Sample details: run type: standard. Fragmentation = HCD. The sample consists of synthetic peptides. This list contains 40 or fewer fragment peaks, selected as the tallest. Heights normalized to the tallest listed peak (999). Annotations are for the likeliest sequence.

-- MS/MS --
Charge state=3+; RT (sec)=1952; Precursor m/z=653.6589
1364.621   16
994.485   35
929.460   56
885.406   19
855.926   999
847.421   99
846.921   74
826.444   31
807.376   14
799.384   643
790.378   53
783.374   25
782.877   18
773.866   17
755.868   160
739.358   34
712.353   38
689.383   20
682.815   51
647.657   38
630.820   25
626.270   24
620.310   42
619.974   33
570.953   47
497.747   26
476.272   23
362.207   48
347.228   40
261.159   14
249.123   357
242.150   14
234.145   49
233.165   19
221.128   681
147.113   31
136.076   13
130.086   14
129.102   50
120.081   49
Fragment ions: 147.113 is y1, 234.145 is y2, 347.228 is y3, 476.272 is y4, 689.383 is y6, 826.444 is y7, 630.820 is y10^2+, 712.353 is y11^2+, 755.868 is y12^2+, 799.384 is y13^2+, 855.926 is y14^2+, 570.953 is y14^3+, 929.460 is y15^2+, 619.974 is y15^3+, 249.123 is b2, 362.207 is b3, 129.102 is y1-18, 130.086 is y1-17, 790.378 is y13-18^2+, 846.921 is y14-18^2+, 847.421 is y14-17^2+, 221.128 is a2, 647.657 is precursor-18^3+, 233.165 is int FL-28, 261.159 is int FL, 120.081 is F immonium, 136.076 is Y immonium, 620.310 is y15^3+ M+1
Peptide matches:
1. TFLSSYYRDHNVELSK: 0.99
Modifications: none | Share of listed intensity explained: 93% | Bonds covered: 12 of 15